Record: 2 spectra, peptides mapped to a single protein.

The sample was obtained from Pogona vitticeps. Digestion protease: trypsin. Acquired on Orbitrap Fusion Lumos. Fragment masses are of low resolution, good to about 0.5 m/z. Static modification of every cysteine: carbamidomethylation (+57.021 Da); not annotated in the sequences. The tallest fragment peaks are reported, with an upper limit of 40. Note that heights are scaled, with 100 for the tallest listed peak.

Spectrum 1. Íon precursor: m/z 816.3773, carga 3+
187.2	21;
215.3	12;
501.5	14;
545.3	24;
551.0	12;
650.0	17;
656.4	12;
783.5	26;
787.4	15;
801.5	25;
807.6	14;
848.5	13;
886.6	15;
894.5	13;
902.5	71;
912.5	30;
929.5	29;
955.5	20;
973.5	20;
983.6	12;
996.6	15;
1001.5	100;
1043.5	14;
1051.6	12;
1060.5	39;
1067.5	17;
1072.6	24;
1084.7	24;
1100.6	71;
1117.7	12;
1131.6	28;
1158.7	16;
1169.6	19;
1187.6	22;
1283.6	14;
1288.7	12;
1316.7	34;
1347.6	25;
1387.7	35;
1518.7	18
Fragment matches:
  1001.5 b9
  1100.6 b10
  902.5 b8
  1060.5 y8
  1387.7 b13
  1316.7 b12
  912.5 y7-NH3
  929.5 y7
  1131.6 y9
  1347.6 y11
  801.5 y6
  545.3 y4
  1187.6 b11
  187.2 a2
  973.5 a9
  1169.6 b11-H2O
  1518.7 b14
  650.0 b12-H2O²⁺
  1158.7 b20²⁺
  501.5 b9²⁺
  1043.5 y8-NH3 or y18-H2O²⁺
  215.3 b2
  983.6 b9-H2O
  551.0 b10²⁺
Potential peptides:
1. TIETRDGEVVSEAMQQQHEM[+15.9949]L (confidence 0.99)

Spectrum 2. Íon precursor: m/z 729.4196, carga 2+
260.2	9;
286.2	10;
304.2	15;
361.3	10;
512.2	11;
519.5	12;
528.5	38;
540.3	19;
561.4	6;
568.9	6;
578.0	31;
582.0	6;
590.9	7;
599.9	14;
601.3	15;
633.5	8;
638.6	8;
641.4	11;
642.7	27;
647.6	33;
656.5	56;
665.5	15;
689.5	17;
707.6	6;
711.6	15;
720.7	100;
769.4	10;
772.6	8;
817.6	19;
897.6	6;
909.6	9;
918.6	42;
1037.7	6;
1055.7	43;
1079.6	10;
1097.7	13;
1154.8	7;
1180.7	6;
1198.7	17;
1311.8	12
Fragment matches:
  720.7 p-H2O²⁺
  656.5 b12²⁺
  1055.7 y9
  918.6 y8
  528.5 y9²⁺
  647.6 b12-H2O²⁺
  578.0 y10²⁺
  642.7 y11²⁺
  540.3 b5
  817.6 y7
  1198.7 b11
  689.5 y6
  304.2 b3
  599.9 b11²⁺
  1097.7 b10
  519.5 y9-H2O²⁺
  1311.8 b12
  512.2 a5
  641.4 b6
  769.4 b7
  286.2 b3-H2O
  361.3 y3
  1079.6 b10-H2O
  260.2 y2
  633.5 y11-H2O²⁺
  590.9 b11-H2O²⁺
  1154.8 y10
  897.6 b8
  561.4 y5
  568.9 y10-H2O²⁺
  1037.7 y9-H2O
  1180.7 b11-H2O
Potential peptides:
1. SSEVHTKKTVTIK (confidence 0.99)

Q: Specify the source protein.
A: Desmin (DES, A0A6J0THG0).

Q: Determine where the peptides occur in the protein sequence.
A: SSEVHTKKTVTIK (429-441), TIETRDGEVVSEAMQQQHEML (442-462).

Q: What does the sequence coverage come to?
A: Residue count: 34 covered of 462 total (7%).